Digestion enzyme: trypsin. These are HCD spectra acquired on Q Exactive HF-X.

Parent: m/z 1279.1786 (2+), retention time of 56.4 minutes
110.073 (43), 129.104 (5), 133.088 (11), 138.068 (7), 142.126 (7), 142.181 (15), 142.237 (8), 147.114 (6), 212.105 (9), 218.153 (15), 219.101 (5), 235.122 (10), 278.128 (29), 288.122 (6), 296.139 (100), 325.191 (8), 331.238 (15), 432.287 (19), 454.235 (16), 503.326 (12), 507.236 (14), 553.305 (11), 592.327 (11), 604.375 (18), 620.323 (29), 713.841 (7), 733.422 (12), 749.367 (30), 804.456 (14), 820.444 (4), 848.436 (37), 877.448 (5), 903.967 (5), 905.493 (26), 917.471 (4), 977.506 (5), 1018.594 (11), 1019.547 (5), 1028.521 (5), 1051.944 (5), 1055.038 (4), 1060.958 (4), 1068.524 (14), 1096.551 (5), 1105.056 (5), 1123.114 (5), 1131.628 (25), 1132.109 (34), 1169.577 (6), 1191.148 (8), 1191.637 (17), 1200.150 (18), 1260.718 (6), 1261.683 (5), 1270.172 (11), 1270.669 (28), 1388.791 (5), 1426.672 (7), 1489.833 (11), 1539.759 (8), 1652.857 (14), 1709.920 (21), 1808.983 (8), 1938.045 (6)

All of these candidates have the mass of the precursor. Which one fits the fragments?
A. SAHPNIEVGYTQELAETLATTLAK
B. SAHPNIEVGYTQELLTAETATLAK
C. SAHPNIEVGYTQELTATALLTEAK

Option B. Count of matched b and y ions: 24 for A, 29 for B and 21 for C.

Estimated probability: 99%
Annotation: 110.073 H immonium, 129.104 y1-H2O, 147.114 y1, 212.105 PN internal, 218.153 y2, 235.122 HP internal, 278.128 b3-H2O, 296.139 b3, 325.191 PNI internal, 331.238 y3, 432.287 y4, 454.235 PNIE internal, 503.326 y5, 507.236 b5, 553.305 PNIEV internal, 592.327 a6, 604.375 y6, 620.323 b6, 713.841 b13^2+, 733.422 y7, 749.367 b7, 804.456 y8, 820.444 a8, 848.436 b8, 877.448 b16^2+, 903.967 b17-H2O^2+, 905.493 y9, 977.506 b18^2+, 1018.594 y10, 1068.524 b10, 1105.056 b21-H2O^2+, 1169.577 b11, 1191.148 y22-H2O^2+, 1191.637 y22-NH3^2+, 1200.150 y22^2+, 1260.718 y12, 1270.172 p-H2O^2+, 1270.669 p-NH3^2+, 1388.791 y13, 1426.672 b13, 1489.833 y14, 1539.759 b14, 1652.857 b15, 1709.920 y16, 1808.983 y17, 1938.045 y18